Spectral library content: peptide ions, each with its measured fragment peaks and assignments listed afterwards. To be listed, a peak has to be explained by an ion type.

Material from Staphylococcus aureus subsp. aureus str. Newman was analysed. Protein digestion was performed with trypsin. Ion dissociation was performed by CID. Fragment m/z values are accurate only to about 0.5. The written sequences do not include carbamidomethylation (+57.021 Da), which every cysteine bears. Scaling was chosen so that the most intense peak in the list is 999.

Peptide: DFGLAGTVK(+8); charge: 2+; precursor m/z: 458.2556
BEGIN PEAKS
- 235.05:366 a2
- 263.01:272 b2
- 320.12:126 b3
- 412.38:168 y4
- 433.26:160 b4
- 449.07:774 prec-18^2+
- 483.33:373 y5
- 504.33:99 b5
- 596.52:102 y6
- 653.46:999 y7
- 654.51:67 y7 iso1
END PEAKS
ID confidence: 99%

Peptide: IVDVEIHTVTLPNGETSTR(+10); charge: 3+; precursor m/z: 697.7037
BEGIN PEAKS
- 427.54:163 b4 or y8-18^2+
- 436.16:663 y8^2+
- 474.19:67 y4
- 492.81:76 y9^2+
- 503.95:54 b9^2+
- 545.45:230 b10-18^2+
- 554.34:97 b10^2+
- 660.28:169 y6 or y18^3+
- 774.39:108 y7
- 833.31:89 y15^2+
- 871.47:753 y8
- 872.48:123 y8 iso1
- 882.59:61 y16^2+
- 940.20:999 y17^2+
- 989.60:59 y18^2+
- 1006.67:58 b9
- 1085.61:64 y10
- 1107.69:125 b10
- 1202.82:121 b11-18
- 1203.87:72 b11-18 iso1
- 1220.86:232 b11
- 1221.86:68 b11 iso1
END PEAKS
ID confidence: 99%

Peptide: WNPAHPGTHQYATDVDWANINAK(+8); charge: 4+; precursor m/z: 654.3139
BEGIN PEAKS
- 301.17:26 b2
- 453.44:49 y4
- 567.40:316 y5
- 568.41:29 y5 iso1
- 597.73:215 b16^3+
- 636.36:82 b11-18^2+
- 638.46:390 y6
- 639.57:61 y6 iso1
- 645.33:78 b11^2+
- 683.56:88 b18^3+
- 721.70:98 b19^3+
- 766.32:181 y21-18^3+
- 772.38:140 y21^3+
- 789.14:226 b14^2+
- 824.58:161 y7
- 825.59:44 y7 iso1
- 838.64:355 b15^2+
- 896.15:999 b16^2+
- 939.52:66 y8
- 989.30:98 b17^2+
- 1024.59:36 b18^2+
END PEAKS
ID confidence: 99%

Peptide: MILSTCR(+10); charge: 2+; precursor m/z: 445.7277
BEGIN PEAKS
- 217.13:332 a2
- 245.11:266 b2
- 345.21:13 y2
- 358.26:94 b3
- 436.65:121 prec-18^2+
- 533.32:271 y4
- 646.43:999 y5
- 759.51:57 y6
END PEAKS
ID confidence: 99%